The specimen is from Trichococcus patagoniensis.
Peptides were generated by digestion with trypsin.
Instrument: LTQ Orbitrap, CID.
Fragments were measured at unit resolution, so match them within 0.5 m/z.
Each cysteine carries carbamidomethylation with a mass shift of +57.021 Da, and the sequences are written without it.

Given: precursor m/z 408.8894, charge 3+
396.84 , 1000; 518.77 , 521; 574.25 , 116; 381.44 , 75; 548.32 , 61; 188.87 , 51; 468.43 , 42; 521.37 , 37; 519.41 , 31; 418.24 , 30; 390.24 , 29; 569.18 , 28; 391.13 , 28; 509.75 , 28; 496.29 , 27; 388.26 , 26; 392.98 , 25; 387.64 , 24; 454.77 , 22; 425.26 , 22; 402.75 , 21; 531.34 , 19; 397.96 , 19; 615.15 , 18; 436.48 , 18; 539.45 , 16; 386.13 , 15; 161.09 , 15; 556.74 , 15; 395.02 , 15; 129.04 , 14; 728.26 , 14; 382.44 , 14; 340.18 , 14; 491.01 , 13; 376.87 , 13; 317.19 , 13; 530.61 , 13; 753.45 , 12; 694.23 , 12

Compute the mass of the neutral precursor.
1223.646 Da, calculated as (m/z − 1.00728) × 3.

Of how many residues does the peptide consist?
Peptide length = 11 residues.

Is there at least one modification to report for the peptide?
Modified: yes (oxidation on M6).

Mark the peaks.
y9++	518.77
b2	188.87
y8++	468.43
y4	418.24
y10++	569.18
y9-H2O++	509.75
b8++	454.77

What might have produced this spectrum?
STTEKM[Oxidation]ITLGK, very strong

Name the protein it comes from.
Large ribosomal subunit protein bL17 (rplQ, A0A2T5IP66), residues 42 to 52.

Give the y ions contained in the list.
y4, y8, y9 and y10.